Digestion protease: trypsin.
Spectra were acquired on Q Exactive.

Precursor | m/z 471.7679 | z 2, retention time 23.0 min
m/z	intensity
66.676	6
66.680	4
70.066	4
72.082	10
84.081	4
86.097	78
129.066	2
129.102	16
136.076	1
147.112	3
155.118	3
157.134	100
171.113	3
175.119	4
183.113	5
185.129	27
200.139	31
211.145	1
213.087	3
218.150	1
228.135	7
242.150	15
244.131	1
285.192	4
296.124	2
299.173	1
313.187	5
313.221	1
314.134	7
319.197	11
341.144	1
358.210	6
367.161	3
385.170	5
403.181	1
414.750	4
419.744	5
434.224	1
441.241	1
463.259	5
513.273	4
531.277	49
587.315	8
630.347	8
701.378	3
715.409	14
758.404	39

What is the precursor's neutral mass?
In daltons, 941.521, from (m/z − 1.00728) × 2.

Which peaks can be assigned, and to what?
147.112 -> y1, 218.150 -> y2, 319.197 -> y3, 434.224 -> y4, 531.277 -> y5, 630.347 -> y6, 701.378 -> y7, 758.404 -> y8, 185.129 -> b2, 242.150 -> b3, 313.187 -> b4, 129.102 -> y1-H2O, 200.139 -> y2-H2O, 157.134 -> a2, 285.192 -> a4, 129.066 -> int GA, 171.113 -> int LG, 213.087 -> int PD, 228.135 -> int GAV, 296.124 -> int PDT-H2O, 314.134 -> int PDT, 385.170 -> int PDTA, 70.066 -> imm P, 72.082 -> imm V, 84.081 -> imm K-NH3, 86.097 -> imm L/I

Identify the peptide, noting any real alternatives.
ALGAVPDTAK
Match confidence: confident